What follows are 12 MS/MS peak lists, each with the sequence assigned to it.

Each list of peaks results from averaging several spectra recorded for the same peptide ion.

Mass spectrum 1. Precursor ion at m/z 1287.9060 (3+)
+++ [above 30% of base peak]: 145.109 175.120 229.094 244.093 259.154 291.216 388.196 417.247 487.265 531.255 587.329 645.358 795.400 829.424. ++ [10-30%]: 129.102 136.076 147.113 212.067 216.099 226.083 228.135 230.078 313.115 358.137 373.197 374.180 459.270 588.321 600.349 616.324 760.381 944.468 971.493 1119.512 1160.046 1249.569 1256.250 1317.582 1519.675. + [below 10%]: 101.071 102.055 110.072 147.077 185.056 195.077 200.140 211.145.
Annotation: 175.120 (y1), 417.247 (y3), 645.358 (y5), 760.381 (y6), 1119.512 (y9), 259.154 (b1), 388.196 (b2), 971.493 (b7), 1317.582 (y11-H3PO4), 795.400 (y12-H3PO4++), 1160.046 (y18-H3PO4++), 358.137 (internal-NEN), 101.071 (imm Q), 102.055 (imm E), 145.109 (intact tag)
Possible identities:
1. (+144.10)-NENLLNENNMDNINMQEK(+144.10)S(+79.97)ETEEDLDLER [85%]
2. anything else [15%]
Elemental formula: C147[13C]6H250N43[15N]2O65PS2 | Monoisotopic mass: 3860.6961 Da | Matched intensity: 41%

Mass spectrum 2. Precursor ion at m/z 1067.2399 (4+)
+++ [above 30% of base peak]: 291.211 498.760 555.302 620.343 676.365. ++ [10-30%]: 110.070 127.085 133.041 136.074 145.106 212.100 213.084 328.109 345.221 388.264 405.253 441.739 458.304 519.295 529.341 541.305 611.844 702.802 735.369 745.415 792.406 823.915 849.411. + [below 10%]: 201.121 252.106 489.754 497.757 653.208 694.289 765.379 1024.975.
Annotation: 291.211 (y1), 405.253 (y2), 519.295 (y3), 620.343 (y4), 735.369 (y5), 849.411 (y6), 702.802 (y11++), 345.221 (b2), 458.304 (b3), 529.341 (b4), 745.415 (b6), 441.739 (b7++), 498.760 (b8++), 555.302 (b9++), 611.844 (b10++), 676.365 (b11++), 1024.975 (b16++), 694.289 (y11-NH3++), 489.754 (b8-H2O++), 212.100 (internal-NP), 213.084 (internal-PD), 252.106 (internal-HN), 328.109 (internal-PDD), 110.070 (imm H), 133.041 (imm C(cam)), 136.074 (imm Y), 145.106 (intact tag)
Possible identities:
1. (+144.10)-SILATDHNIIEYC(+57.02)MENLMNINNNPDDNNNDTNNK(+144.10) [99%]
Elemental formula: C169[13C]6H277N51[15N]2O65S3 | Monoisotopic mass: 4264.9303 Da | Matched intensity: 87%

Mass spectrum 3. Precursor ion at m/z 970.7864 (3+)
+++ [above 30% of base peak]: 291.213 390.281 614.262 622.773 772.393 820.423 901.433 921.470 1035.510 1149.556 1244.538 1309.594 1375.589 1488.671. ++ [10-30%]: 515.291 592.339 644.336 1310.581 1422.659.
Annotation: 291.213 (y1), 390.281 (y2), 592.339 (y4), 820.423 (y6), 921.470 (y7), 1035.510 (y8), 1149.556 (y9), 1309.594 (y10), 1422.659 (y11), 515.291 (b3), 644.336 (b4), 772.393 (b5), 901.433 (b6), 1244.538 (b9), 1375.589 (b10), 1488.671 (b11), 1310.581 (y21-H2O++)
Possible identities:
1. (+144.10)-QIEEQENNDMILC(+57.02)NNTNNSDVK(+144.10) [99%]
Elemental formula: C111[13C]6H192N34[15N]2O46S2 | Monoisotopic mass: 2909.3375 Da | Matched intensity: 81%

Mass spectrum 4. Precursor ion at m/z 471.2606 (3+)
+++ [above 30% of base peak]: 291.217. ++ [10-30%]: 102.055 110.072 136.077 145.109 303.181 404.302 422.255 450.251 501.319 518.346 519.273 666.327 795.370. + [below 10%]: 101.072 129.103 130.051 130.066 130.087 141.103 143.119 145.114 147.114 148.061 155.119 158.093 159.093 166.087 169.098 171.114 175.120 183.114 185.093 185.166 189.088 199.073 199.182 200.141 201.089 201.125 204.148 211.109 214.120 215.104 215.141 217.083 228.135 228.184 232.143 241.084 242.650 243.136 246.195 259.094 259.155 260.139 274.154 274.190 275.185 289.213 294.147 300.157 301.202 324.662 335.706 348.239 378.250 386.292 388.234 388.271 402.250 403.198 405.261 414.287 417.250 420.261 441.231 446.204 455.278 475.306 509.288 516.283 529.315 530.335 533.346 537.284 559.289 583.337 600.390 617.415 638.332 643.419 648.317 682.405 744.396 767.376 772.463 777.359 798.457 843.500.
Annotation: 291.217 (y1), 404.302 (y2), 518.346 (y3), 617.415 (y4), 232.143 (b1), 303.181 (b2), 450.251 (b3), 537.284 (b4), 666.327 (b5), 795.370 (b6), 274.190 (y1-NH3), 386.292 (y2-H2O), 501.319 (y3-NH3), 600.390 (y4-NH3), 519.273 (b4-H2O), 648.317 (b5-H2O), 777.359 (b6-H2O), 204.148 (a1), 275.185 (a2), 422.255 (a3), 509.288 (a4), 638.332 (a5), 767.376 (a6), 189.088 (internal-SE-CO), 199.073 (internal-SE-H2O), 200.141 (internal-NI-CO), 214.120 (internal-VN), 217.083 (internal-SE), 228.135 (internal-NI), 241.084 (internal-EE-H2O), 259.094 (internal-EE), 102.055 (imm E), 145.109 (intact tag)
Possible identities:
1. (+144.10)-SAFSEEVNIK(+144.10) [99%]
Elemental formula: C57[13C]6H102N14[15N]2O20 | Monoisotopic mass: 1410.7598 Da | Matched intensity: 62%

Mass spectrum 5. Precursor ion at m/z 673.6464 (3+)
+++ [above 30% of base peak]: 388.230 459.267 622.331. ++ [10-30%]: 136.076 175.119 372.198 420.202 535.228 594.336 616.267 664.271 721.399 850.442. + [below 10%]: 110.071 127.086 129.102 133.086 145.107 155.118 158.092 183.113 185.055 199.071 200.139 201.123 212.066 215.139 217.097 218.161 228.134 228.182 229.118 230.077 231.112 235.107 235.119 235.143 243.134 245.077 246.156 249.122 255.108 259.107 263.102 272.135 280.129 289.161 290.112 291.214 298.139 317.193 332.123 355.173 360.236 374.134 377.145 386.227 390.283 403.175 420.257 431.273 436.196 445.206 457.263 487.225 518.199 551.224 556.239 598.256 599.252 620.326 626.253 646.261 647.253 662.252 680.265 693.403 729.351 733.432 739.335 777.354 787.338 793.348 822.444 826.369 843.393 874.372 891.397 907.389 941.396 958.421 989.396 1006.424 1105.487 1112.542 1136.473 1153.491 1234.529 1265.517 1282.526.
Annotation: 175.119 (y1), 289.161 (y2), 436.196 (y3), 551.224 (y4), 680.265 (y5), 793.348 (y6), 907.389 (y7), 246.156 (b1), 317.193 (b2), 388.230 (b3), 459.267 (b4), 622.331 (b5), 721.399 (b6), 850.442 (b7), 1112.542 (b9), 158.092 (y1-NH3), 272.135 (y2-NH3), 372.198 (y3-CH4SO), 487.225 (y4-CH4SO), 616.267 (y5-CH4SO), 662.252 (y5-H2O), 332.123 (y5-NH3++), 729.351 (y6-CH4SO), 843.393 (y7-CH4SO), 958.421 (y8-CH4SO), 1105.487 (y9-CH4SO), 1234.529 (y10-CH4SO), 218.161 (a1), 360.236 (a3), 431.273 (a4), 594.336 (a5), 693.403 (a6), 822.444 (a7), 200.139 (internal-NI-CO), 201.123 (internal-VE-CO), 215.139 (internal-IE-CO), 228.134 (internal-NI), 229.118 (internal-VE), 230.077 (internal-DN), 235.107 (internal-AY), 243.134 (internal-IE), 245.077 (internal-ED), 263.102 (internal-FD), 377.145 (internal-FDN), 136.076 (imm Y), 145.107 (intact tag)
Possible identities:
1. (+144.10)-TAAAYVEFDNIEDM(+15.99)NR [99%]
Elemental formula: C83[13C]3H131N22[15N]O31S | Monoisotopic mass: 2017.9173 Da | Matched intensity: 71%

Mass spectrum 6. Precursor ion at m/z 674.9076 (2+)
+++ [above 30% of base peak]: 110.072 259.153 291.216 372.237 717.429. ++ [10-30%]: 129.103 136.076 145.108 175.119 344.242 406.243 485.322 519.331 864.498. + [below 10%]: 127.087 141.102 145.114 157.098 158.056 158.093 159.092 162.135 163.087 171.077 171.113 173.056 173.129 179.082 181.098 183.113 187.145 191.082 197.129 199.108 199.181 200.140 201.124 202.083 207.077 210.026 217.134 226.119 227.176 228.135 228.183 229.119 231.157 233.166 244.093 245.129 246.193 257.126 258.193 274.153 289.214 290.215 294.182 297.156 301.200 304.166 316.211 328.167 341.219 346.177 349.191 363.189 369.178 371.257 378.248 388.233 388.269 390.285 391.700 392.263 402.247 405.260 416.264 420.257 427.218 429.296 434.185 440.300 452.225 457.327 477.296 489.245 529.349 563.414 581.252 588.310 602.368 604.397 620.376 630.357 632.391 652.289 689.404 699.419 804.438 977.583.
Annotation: 291.216 (y1), 406.243 (y2), 519.331 (y3), 620.376 (y4), 717.429 (y5), 864.498 (y6), 977.583 (y7), 259.153 (b1), 372.237 (b2), 485.322 (b3), 632.391 (b4), 388.233 (y2-H2O), 602.368 (y4-H2O), 699.419 (y5-H2O), 231.157 (a1), 344.242 (a2), 457.327 (a3), 604.397 (a4), 171.113 (internal-PT-CO), 181.098 (internal-PT-H2O), 199.108 (internal-PT), 199.181 (internal-II-CO), 201.124 (internal-ID-CO), 217.134 (internal-FP-CO), 227.176 (internal-II), 229.119 (internal-ID), 245.129 (internal-FP), 328.167 (internal-FPT-H2O), 346.177 (internal-FPT), 427.218 (internal-PTID), 145.108 (intact tag)
Possible identities:
1. (+144.10)-NIIFPTIDK(+144.10) [99%]
Elemental formula: C58[13C]6H105N13[15N]2O16 | Monoisotopic mass: 1347.8006 Da | Matched intensity: 61%

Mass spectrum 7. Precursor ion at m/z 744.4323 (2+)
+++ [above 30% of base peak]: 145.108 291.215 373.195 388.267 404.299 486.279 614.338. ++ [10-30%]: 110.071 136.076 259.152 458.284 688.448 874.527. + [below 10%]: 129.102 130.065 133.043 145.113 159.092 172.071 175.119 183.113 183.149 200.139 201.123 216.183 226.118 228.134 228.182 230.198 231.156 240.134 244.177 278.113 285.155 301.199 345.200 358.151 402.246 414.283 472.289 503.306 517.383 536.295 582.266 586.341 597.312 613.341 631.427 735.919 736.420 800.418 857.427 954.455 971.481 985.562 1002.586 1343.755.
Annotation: 291.215 (y1), 404.299 (y2), 517.383 (y3), 631.427 (y4), 688.448 (y5), 874.527 (y6), 1002.586 (y7), 259.152 (b1), 373.195 (b2), 486.279 (b3), 614.338 (b4), 800.418 (b5), 971.481 (b7), 985.562 (y7-NH3), 597.312 (b4-NH3), 954.455 (b7-NH3), 231.156 (a1), 345.200 (a2), 458.284 (a3), 586.341 (a4), 735.919 (precursor-NH3++), 172.071 (internal-GN), 200.139 (internal-NL-CO), 228.134 (internal-NL), 285.155 (internal-GNI), 358.151 (internal-WGN), 159.092 (imm W), 145.108 (intact tag), 736.420 (precursor-NH3++ isotope)
Possible identities:
1. (+144.10)-NNLQWGNILK(+144.10) [99%]
Elemental formula: C62[13C]6H110N18[15N]2O17 | Monoisotopic mass: 1486.8500 Da | Matched intensity: 72%

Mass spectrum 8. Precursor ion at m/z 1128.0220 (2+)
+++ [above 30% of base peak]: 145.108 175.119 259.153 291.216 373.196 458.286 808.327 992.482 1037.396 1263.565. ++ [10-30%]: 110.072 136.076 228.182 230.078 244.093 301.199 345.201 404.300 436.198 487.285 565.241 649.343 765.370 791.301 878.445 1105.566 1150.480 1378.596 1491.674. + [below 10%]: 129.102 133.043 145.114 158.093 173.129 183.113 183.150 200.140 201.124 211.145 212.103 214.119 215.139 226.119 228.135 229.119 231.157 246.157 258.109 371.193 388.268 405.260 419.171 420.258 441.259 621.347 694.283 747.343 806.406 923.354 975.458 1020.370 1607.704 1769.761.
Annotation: 175.119 (y1), 436.198 (y3), 565.241 (y4), 694.283 (y5), 808.327 (y6), 923.354 (y7), 1037.396 (y8), 1150.480 (y9), 1263.565 (y10), 1378.596 (y11), 1491.674 (y12), 1769.761 (y14), 259.153 (b1), 373.196 (b2), 649.343 (b4), 992.482 (b7), 1105.566 (b8), 158.093 (y1-NH3), 419.171 (y3-NH3), 791.301 (y6-NH3), 1020.370 (y8-NH3), 747.343 (b5-NH3), 975.458 (b7-NH3), 231.157 (a1), 345.201 (a2), 458.286 (a3), 621.347 (a4), 200.140 (internal-NI-CO), 201.124 (internal-DL-CO), 228.135 (internal-NI), 229.119 (internal-DL), 230.078 (internal-ND), 244.093 (internal-NE), 133.043 (imm C(cam)), 136.076 (imm Y), 145.108 (intact tag)
Possible identities:
1. (+144.10)-NNIYDLDLINDNEEC(+57.02)TR [99%]
Elemental formula: C90[13C]3H147N26[15N]O36S | Monoisotopic mass: 2254.0294 Da | Matched intensity: 72%

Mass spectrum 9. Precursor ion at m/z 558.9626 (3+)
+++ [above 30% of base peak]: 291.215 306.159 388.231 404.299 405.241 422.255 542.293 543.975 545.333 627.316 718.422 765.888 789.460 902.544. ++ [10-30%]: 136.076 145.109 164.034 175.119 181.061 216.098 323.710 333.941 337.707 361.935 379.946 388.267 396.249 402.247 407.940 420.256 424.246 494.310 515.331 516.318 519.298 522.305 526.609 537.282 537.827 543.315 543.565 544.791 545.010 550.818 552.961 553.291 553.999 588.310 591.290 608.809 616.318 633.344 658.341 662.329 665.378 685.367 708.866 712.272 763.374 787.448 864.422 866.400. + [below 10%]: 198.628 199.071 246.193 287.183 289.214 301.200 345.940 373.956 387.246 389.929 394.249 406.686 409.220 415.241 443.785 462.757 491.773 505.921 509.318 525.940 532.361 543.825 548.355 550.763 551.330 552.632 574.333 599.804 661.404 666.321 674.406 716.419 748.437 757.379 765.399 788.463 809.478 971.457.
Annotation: 291.215 (y1), 422.255 (y2), 537.282 (y3), 809.478 (y4), 405.241 (y4++), 462.757 (y5++), 608.809 (y7++), 658.341 (y8++), 708.866 (y9++), 588.310 (b4), 866.400 (b6), 627.316 (b8++), 599.804 (y7-H2O++), 552.961 (precursor-H2O+++), 553.291 (precursor-NH3+++), 666.321 (internal-YDK(+144.10)D), 136.076 (imm Y), 145.109 (intact tag)
Possible identities:
1. (+144.10)-NTVEYDK(+144.10)DMK(+144.10) [99%]
Elemental formula: C64[13C]9H119N16[15N]3O23S | Monoisotopic mass: 1673.8660 Da | Matched intensity: 29%

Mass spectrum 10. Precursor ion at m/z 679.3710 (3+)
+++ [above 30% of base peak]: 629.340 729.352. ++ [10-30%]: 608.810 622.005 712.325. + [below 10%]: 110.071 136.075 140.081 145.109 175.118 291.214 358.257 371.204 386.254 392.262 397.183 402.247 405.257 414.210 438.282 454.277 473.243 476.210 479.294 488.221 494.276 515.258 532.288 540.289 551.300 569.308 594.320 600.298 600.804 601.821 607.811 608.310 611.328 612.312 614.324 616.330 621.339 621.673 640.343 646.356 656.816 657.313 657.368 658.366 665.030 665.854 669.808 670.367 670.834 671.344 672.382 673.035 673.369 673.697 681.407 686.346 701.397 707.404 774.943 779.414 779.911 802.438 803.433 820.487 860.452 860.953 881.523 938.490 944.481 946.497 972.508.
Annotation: 291.214 (y1), 392.262 (y2), 479.294 (y3), 594.320 (y4), 707.404 (y5), 820.487 (y6), 774.943 (y11++), 488.221 (b3), 494.276 (b6++), 551.300 (b7++), 608.810 (b8++), 779.414 (b11++), 600.298 (b8-NH3++), 673.369 (precursor-H2O+++), 673.697 (precursor-NH3+++), 145.109 (intact tag), 600.804 (b8-NH3++ isotope), 779.911 (b11++ isotope)
Possible identities:
1. (+144.10)-NNDINK(+144.10)NDILDSTK(+144.10) [99%]
Elemental formula: C77[13C]9H146N23[15N]3O30 | Monoisotopic mass: 2035.0911 Da | Matched intensity: 22%

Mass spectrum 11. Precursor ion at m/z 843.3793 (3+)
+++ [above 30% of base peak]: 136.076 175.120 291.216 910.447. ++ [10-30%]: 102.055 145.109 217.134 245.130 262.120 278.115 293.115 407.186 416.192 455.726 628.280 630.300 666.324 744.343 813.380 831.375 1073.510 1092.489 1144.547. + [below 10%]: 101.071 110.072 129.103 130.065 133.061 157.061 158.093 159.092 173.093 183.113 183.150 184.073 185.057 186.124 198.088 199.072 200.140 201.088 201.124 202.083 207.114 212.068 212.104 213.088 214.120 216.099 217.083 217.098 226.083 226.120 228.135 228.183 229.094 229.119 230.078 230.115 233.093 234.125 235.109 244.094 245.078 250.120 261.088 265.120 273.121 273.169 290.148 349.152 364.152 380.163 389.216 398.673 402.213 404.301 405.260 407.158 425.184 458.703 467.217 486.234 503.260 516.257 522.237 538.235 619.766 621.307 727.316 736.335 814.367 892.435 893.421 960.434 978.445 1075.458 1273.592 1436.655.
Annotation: 175.120 (y1), 290.148 (y2), 389.216 (y3), 503.260 (y4), 666.324 (y5), 910.447 (y7), 455.726 (y7++), 1073.510 (y8), 1144.547 (y9), 1273.592 (y10), 1436.655 (y11), 273.169 (b1), 402.213 (b2), 516.257 (b3), 630.300 (b4), 744.343 (b5), 831.375 (b6), 978.445 (b7), 1092.489 (b8), 158.093 (y1-NH3), 273.121 (y2-NH3), 486.234 (y4-NH3), 892.435 (y7-H2O), 893.421 (y7-NH3), 727.316 (b5-NH3), 960.434 (b7-H2O), 1075.458 (b8-NH3), 173.093 (internal-EA-CO), 184.073 (internal-NS-H2O), 186.124 (internal-NV-CO), 201.088 (internal-EA), 202.083 (internal-NS), 207.114 (internal-SF-CO), 214.120 (internal-NV), 216.099 (internal-EN-CO), 217.098 (internal-SF-H2O), 217.134 (internal-PF-CO), 226.083 (internal-EN-H2O), 229.094 (internal-NN), 234.125 (internal-FN-CO), 235.109 (internal-SF), 244.094 (internal-EN), 245.130 (internal-PF), 250.120 (internal-NY-CO), 262.120 (internal-FN), 265.120 (internal-YE-CO), 278.115 (internal-NY), 293.115 (internal-YE), 349.152 (internal-NSF), 364.152 (internal-YEA), 407.158 (internal-NYE), 425.184 (internal-FNY), 522.237 (internal-PFYN), 621.307 (internal-PFYNV), 736.335 (internal-PFYNVD), 101.071 (imm Q), 102.055 (imm E), 136.076 (imm Y), 145.109 (intact tag)
Possible identities:
1. (+144.10)-QENNNSFNYEAYPFYNVDR [99%]
Elemental formula: C110[13C]3H154N29[15N]O37 | Monoisotopic mass: 2527.1162 Da | Matched intensity: 72%

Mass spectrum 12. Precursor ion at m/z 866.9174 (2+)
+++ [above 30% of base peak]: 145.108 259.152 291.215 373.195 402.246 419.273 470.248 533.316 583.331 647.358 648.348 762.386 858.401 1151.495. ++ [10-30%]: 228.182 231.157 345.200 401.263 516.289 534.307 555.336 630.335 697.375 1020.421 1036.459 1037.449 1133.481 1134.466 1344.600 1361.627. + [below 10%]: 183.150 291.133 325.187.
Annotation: 291.215 (y1), 419.273 (y2), 533.316 (y3), 647.358 (y4), 762.386 (y5), 1036.459 (y7), 259.152 (b1), 373.195 (b2), 470.248 (b3), 583.331 (b4), 697.375 (b5), 401.263 (y2-H2O), 402.246 (y2-NH3), 516.289 (y3-NH3), 630.335 (y4-NH3), 1133.481 (y8-NH3), 231.157 (a1), 345.200 (a2), 555.336 (a4), 858.401 (precursor-NH3++), 325.187 (internal-NPL), 145.108 (intact tag), 1037.449 (y7 isotope), 1134.466 (y8-NH3 isotope)
Possible identities:
1. (+144.10)-NNPLNC(+57.02)NDNNQK(+144.10) [99%]
Elemental formula: C63[13C]6H113N23[15N]2O25S | Monoisotopic mass: 1731.8202 Da | Matched intensity: 83%

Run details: This sample is of Plasmodium falciparum origin. Method used for fragmentation: HCD.